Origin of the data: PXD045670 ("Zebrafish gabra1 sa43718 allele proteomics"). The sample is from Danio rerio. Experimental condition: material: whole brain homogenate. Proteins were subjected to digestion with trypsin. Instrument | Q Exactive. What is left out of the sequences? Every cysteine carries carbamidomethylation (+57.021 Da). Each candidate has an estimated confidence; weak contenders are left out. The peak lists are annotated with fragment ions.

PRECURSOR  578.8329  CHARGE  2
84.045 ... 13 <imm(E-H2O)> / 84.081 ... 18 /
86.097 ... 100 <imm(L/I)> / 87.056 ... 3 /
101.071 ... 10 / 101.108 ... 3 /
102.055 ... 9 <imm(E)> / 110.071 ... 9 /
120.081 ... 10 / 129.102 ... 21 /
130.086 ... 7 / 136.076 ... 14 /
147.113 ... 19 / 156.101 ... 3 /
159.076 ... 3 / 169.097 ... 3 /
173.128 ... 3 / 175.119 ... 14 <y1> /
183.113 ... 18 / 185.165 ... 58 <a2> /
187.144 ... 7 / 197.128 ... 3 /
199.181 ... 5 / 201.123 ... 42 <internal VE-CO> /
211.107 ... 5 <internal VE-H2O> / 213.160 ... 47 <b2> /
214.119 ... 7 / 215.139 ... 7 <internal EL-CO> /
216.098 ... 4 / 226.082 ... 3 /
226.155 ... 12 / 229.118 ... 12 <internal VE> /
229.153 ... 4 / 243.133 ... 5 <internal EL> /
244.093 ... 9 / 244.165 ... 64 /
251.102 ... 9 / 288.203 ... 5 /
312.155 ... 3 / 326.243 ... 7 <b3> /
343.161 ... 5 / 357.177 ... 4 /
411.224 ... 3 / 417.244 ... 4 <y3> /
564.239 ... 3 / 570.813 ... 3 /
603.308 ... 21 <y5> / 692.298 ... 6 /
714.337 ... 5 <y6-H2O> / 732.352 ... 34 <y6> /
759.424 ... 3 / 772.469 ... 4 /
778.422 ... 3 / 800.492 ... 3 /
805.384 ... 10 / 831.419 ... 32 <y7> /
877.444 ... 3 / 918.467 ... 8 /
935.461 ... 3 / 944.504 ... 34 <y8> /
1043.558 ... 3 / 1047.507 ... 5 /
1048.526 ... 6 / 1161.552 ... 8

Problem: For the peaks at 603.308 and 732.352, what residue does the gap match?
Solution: The gap comes to 129.044. The residue that fits is glutamate (E), residue mass 129.043.

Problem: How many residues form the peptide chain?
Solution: It has 10 residues.

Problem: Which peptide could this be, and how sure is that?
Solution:
- LVIVEGELER	high

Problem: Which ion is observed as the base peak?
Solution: It is imm(L/I) at m/z 86.097: the immonium ion of leucine or isoleucine.

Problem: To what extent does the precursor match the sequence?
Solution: Error in ppm: +1.1 (calculated m/z 578.8322).

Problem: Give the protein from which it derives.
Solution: Tropomyosin alpha-1 chain (tpma, P13104), residues 169 to 178; it is shared, with other genes numbering 2.

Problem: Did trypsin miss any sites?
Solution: No site was missed.